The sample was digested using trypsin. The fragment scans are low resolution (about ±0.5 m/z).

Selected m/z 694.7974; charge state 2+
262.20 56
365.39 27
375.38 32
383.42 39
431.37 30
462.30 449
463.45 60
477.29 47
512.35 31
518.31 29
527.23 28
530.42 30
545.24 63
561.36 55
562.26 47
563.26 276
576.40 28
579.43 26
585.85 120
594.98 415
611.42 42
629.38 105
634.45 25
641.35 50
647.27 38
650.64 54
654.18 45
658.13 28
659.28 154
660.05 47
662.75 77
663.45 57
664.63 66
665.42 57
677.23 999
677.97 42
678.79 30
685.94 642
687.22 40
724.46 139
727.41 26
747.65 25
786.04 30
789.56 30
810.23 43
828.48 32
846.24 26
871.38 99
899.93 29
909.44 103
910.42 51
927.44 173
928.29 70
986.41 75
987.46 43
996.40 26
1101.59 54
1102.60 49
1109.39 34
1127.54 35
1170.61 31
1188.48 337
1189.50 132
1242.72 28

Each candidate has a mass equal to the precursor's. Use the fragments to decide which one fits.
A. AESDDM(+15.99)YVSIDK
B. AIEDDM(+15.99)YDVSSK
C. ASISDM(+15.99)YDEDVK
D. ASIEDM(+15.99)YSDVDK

Candidate A: AESDDM(+15.99)YVSIDK. How many b and y ions match? 17 for A, 2 for B, 2 for C and 6 for D.

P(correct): 99%
Assignments: [(262.20, "y2"), (462.30, "y4"), (463.45, "y4 M+1"), (518.31, "b5"), (561.36, "y5"), (585.85, "y10-H2O++"), (594.98, "y10++"), (647.27, "b6-H2O"), (659.28, "y11++"), (685.94, "prec-H2O++"), (724.46, "y6"), (810.23, "b7-H2O"), (828.48, "b7"), (871.38, "y7"), (909.44, "b8-H2O"), (910.42, "b8-H2O M+1"), (927.44, "b8"), (928.29, "b8 M+1"), (996.40, "b9-H2O"), (1101.59, "y9"), (1109.39, "b10-H2O"), (1127.54, "b10"), (1170.61, "y10-H2O"), (1188.48, "y10"), (1189.50, "y10 M+1"), (1242.72, "b11")]